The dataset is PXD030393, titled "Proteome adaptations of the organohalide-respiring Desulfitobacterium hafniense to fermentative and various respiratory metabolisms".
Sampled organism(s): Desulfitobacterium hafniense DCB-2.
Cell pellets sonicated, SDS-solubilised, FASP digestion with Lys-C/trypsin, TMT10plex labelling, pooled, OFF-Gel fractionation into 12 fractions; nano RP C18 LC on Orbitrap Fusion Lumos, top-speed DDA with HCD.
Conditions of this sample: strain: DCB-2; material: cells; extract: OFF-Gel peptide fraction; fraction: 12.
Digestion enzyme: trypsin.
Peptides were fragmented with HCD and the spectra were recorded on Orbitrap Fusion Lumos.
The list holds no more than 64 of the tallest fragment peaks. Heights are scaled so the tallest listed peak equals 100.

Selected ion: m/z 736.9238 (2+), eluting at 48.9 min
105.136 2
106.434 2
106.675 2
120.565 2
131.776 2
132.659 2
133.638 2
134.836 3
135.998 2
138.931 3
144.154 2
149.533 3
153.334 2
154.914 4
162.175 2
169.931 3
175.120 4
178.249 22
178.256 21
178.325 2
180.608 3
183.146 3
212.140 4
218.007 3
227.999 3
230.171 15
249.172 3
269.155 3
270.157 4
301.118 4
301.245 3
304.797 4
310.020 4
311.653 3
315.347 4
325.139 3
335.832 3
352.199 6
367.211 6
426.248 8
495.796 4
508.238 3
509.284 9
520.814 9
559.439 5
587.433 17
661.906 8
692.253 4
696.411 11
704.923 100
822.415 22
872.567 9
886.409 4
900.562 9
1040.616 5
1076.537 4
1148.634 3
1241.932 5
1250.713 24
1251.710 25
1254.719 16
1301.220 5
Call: [TMT6plex]-K[TMT6plex]PSEM[Oxidation]GPPR (prob. 90%)
Modifications: a TMT 6/10/11-plex tag on the N-terminus, a TMT 6/10/11-plex tag on K1 and oxidation on M5; Elemental formula: C58[13C]8H111N15[15N]2O18S; Precursor error: +7.3 ppm; Bonds covered: 4 of 8; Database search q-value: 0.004; Source protein: Transcriptional regulator, PadR-like family (Dhaf_2172, B8FSJ5); Protein positions: 59-67; Taxon: Desulfitobacterium hafniense; Residues whose order the peaks leave open: P2-E4, G6-P8
Fragment ions: 175.120 y1; 426.248 y4; 886.409 y8; 587.433 b1; 900.562 b4; 352.199 y3-NH3; 509.284 y5-CH4SO; 822.415 y8-CH4SO; 1040.616 b6-CH4SO; 559.439 a1; 872.567 a4; 704.923 prec-CH4SO++; 230.171 intact tag